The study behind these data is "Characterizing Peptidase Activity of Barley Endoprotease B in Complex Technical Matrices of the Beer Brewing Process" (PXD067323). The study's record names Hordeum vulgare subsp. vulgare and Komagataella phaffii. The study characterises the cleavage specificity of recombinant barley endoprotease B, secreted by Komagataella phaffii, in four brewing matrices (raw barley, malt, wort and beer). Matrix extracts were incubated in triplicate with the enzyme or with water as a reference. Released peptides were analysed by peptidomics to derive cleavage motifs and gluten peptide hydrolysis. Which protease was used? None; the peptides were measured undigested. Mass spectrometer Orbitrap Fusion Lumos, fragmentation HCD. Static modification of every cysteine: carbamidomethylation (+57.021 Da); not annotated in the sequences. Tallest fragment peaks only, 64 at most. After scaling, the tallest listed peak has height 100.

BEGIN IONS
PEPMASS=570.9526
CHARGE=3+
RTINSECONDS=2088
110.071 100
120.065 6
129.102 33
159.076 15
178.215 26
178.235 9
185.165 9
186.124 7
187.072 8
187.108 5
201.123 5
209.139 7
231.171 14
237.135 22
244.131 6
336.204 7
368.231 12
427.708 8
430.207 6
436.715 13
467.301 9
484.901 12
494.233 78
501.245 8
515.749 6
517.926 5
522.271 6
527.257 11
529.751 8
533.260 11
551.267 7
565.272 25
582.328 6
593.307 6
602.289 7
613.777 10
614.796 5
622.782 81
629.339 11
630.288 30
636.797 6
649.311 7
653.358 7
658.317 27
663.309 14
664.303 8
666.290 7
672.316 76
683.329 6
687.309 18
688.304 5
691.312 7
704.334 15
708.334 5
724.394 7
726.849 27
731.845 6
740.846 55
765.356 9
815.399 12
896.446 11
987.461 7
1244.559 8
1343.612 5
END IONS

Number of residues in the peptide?
Residue count: 17.

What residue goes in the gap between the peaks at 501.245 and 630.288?
Gap of 129.043 observed, consistent with residue mass 129.043 for glutamate (E).

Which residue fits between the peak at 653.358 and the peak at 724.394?
The peaks are 71.036 apart, matching alanine (A) with residue mass 71.037.

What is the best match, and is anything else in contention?
#1 DASRAEGKGDAADVHVL [very high]

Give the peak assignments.
ion	m/z
y2	231.171
y3	368.231
y4	467.301
y5	582.328
y6	653.358
y7	724.394
y9	896.446
b2	187.072
b4	430.207
b5	501.245
b6	630.288
b7	687.309
b8	815.399
b9²⁺	436.715
b10	987.461
b10²⁺	494.233
b11²⁺	529.751
b12²⁺	565.272
b13	1244.559
b13²⁺	622.782
b14	1343.612
b14²⁺	672.316
b15²⁺	740.846
b9-H2O²⁺	427.708
b13-H2O²⁺	613.777
b14-H2O²⁺	663.309
b15-H2O²⁺	731.845
a2	159.076
a6	602.289
GK internal	186.124
VH-CO internal	209.139
VH internal	237.135
VHV internal	336.204
imm H	110.071

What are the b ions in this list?
b2, b4, b5, b6, b7, b8, b9, b10, b11, b12, b13, b14 and b15.

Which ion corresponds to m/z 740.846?
At m/z 740.846 the ion is b15²⁺, which denotes the first 15 residues (DASRAEGKGDAADVH), charge 2+.